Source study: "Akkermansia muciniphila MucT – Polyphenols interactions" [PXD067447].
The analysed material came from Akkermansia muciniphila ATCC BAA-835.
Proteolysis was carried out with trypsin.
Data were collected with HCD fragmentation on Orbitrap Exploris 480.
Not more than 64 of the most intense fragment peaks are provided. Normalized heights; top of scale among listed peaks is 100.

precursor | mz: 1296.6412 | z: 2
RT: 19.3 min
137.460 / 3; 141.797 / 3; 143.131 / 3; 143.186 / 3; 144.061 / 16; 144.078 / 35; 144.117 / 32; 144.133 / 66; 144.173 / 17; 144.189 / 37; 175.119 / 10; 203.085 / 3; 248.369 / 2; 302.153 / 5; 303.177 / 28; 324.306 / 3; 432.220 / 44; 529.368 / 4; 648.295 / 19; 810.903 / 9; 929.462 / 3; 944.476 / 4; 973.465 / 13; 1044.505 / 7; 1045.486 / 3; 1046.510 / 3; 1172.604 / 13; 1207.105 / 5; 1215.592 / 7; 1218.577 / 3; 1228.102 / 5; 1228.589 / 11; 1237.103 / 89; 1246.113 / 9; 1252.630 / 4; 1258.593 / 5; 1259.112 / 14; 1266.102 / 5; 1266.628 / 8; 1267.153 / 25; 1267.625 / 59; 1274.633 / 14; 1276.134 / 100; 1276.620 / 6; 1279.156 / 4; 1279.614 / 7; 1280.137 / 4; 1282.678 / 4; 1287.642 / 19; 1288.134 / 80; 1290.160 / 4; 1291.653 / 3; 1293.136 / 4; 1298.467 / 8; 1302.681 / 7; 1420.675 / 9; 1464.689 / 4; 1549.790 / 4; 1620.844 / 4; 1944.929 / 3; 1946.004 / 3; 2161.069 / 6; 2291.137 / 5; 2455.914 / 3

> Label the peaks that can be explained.
175.119 [y1] | 303.177 [y2] | 432.220 [y3] | 648.295 [y5] | 973.465 [y8] | 1044.505 [y9] | 1172.604 [y10] | 1464.689 [y12] | 810.903 [y13++] | 2291.137 [y19] | 203.085 [b2] | 302.153 [b3] | 1291.653 [b11] | 1420.675 [b12] | 2161.069 [b19] | 1045.486 [y17-NH3++] | 1274.633 [b11-NH3] | 1287.642 [prec-H2O++] | 1288.134 [prec-NH3++]

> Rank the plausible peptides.
1. MAVIAQTQERYEKAPVETDEQR (prob. 99%)

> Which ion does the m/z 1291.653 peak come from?
m/z 1291.653 represents b11, namely the first 11 residues (MAVIAQTQERY), charge 1+.

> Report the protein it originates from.
Tetratricopeptide TPR_2 repeat protein (Amuc_0544, B2UP12), residues 764 to 785.

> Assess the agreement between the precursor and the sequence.
Taking 1296.6398 as the calculated m/z, the error equals +1.1 ppm.

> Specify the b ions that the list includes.
b2, b3, b11, b12 and b19.